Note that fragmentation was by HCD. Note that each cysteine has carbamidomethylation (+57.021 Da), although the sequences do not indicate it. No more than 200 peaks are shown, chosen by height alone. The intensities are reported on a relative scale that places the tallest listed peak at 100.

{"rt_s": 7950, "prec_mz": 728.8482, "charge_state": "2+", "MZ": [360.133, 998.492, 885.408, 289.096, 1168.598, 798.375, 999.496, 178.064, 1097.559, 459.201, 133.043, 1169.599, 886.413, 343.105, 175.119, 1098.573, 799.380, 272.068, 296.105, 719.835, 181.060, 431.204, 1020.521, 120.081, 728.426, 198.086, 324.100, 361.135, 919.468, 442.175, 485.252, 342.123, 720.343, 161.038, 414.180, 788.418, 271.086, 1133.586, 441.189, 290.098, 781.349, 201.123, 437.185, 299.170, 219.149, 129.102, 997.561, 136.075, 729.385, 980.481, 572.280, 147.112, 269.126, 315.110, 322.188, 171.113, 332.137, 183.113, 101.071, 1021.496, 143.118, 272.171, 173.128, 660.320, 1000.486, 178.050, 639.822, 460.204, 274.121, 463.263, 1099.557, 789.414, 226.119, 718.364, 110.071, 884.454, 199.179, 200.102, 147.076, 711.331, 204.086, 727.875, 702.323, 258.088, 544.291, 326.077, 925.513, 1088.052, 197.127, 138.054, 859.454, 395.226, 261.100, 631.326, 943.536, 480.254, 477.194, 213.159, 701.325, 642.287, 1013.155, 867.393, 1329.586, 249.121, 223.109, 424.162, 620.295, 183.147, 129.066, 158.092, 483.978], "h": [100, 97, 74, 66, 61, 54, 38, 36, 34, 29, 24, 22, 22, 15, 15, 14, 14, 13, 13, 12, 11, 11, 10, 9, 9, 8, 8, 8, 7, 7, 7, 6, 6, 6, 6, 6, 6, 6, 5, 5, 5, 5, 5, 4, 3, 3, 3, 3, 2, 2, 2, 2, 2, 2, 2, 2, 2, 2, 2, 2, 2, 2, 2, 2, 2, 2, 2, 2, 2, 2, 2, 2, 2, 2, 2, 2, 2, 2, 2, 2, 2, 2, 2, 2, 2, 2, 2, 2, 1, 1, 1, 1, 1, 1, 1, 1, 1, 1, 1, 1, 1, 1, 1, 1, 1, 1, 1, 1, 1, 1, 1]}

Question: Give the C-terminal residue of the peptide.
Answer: Arginine, i.e. R.

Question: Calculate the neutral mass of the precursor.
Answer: Taking the proton mass 1.00728 off the m/z and then multiplying by 2 gives 1455.682 Da.

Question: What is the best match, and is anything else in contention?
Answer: CQAVLSPSEYFR (0.99)

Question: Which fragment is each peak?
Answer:
360.133,b3
998.492,y8
885.408,y7
289.096,b2
1168.598,y10
798.375,y6
999.496,y8 13C
1097.559,y9
459.201,b4
133.043,a1
1169.599,y10 13C
886.413,y7 13C
343.105,b3-NH3
175.119,y1
1098.573,y9 13C
799.380,y6 13C
272.068,b2-NH3
719.835,prec-H2O^2
431.204,a4
120.081,imm(F)
361.135,b3 13C
442.175,b4-NH3
485.252,y3
342.123,b3-H2O
720.343,prec-H2O^2 13C
271.086,b2-H2O
441.189,b4-H2O
290.098,b2 13C
781.349,y6-NH3
201.123,int. LS
299.170,int. QAV
136.075,imm(Y)
980.481,y8-H2O
572.280,b5
322.188,y2
171.113,int. AV
332.137,a3
183.113,int. LS-H2O
101.071,imm(Q)
143.118,int. AV-CO
173.128,int. LS-CO
639.822,y11-H2O^2
460.204,b4 13C
200.102,int. QA
544.291,a5
261.100,a2
477.194,int. PSEY
213.159,int. VL
701.325,y5
642.287,b6-NH3
867.393,y7-H2O
158.092,y1-NH3

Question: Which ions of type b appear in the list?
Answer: b2, b3, b4 and b5.

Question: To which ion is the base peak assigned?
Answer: Identity of m/z 360.133: b3 - the first 3 residues (CQA), charge 1+.

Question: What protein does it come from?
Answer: IgGFc-binding protein (FCGBP, Q9Y6R7), residues 5063 to 5074.